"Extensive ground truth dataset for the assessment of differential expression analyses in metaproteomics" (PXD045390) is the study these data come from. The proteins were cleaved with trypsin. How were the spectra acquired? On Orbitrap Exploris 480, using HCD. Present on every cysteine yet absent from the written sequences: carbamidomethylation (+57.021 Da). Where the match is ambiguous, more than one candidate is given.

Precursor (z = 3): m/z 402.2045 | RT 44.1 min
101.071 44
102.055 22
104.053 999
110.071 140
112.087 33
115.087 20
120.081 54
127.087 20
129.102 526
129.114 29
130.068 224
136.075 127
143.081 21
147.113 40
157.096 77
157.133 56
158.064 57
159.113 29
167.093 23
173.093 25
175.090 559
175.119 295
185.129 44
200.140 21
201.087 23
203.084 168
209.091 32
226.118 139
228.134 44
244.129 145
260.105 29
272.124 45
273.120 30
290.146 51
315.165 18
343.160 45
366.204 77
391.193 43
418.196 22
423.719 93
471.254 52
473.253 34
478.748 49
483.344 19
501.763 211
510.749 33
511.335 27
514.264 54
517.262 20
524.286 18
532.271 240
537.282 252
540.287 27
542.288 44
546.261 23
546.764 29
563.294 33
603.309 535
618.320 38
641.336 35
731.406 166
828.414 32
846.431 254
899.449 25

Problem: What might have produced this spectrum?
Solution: MAGVDKAEIDR
Confidence: almost certain

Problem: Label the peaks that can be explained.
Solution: E immonium = 102.055; M immonium = 104.053; R-17 immonium = 112.087; internal-GV-28 = 129.102; R immonium = 129.114; internal-GV = 157.096; internal-AE-28 = 173.093; a2 = 175.090; y1 = 175.119; internal-KA = 200.140; internal-AE = 201.087; b2 = 203.084; internal-AGV = 228.134; internal-DK = 244.129; b3 = 260.105; internal-GVD = 272.124; y2-17 = 273.120; y2 = 290.146; internal-DKA = 315.165; internal-AGVD = 343.160; y6(2+) = 366.204; y7(2+) = 423.719; y8(2+) = 473.253; y9(2+) = 501.763; y4-18 = 514.264; y4 = 532.271; y10(2+) = 537.282; y5 = 603.309; y6 = 731.406; y7-18 = 828.414; y7 = 846.431

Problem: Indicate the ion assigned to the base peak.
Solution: The peak at m/z 104.053 comes from M immonium, that is, the immonium ion of methionine.

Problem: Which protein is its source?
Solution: ATP-binding component of mannitol ABC transport protein (RL4215, Q1MBH9, Rhizobium johnstonii), residues 102 to 112; number of other genes with the same peptide: 7.